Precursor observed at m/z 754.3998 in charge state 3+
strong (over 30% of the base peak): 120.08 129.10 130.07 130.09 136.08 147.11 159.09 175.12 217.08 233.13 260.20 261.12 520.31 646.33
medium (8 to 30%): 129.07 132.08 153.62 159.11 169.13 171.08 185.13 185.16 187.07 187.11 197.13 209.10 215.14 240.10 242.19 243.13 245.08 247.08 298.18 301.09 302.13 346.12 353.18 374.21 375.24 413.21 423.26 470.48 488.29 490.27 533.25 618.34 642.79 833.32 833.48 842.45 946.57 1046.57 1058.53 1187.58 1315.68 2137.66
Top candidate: DRFNLPVTDEQLEALPYLK
Estimated confidence: 99%
Modifications: none
Chemical formula: C103H161N25O32
Calculated mass: 2260.1739 Da
Matched intensity: 47%
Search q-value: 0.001
From protein: Pyruvate dehydrogenase E1 component (aceE, A0AAP4JE26)
Observed mass: 2260.178 Da
Residues whose order the peaks leave open: D1-N4, P6-V7, T8-D9, E13-L15
Ion assignments:
  129.10 y1-H2O
  136.08 Imm-Y
  520.31 y4
  120.08 Imm-F
  646.33 b5
  260.20 y2
  147.11 y1
  130.09 y1-NH3
  842.45 b7
  618.34 a5
  374.21 int(LPY)
  346.12 int(TDE)
  833.48 y7
  533.25 b4
  298.18 int(PVT)
  1187.58 b10
  242.19 y2-H2O
  1058.53 b9
  423.26 y3
  946.57 y8

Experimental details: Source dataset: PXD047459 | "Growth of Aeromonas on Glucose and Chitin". Organisms in this study: Aeromonas bestiarum and Aeromonas rivuli. Peptides were produced with trypsin as the protease. Instrument: Q Exactive HF (fragmentation by HCD).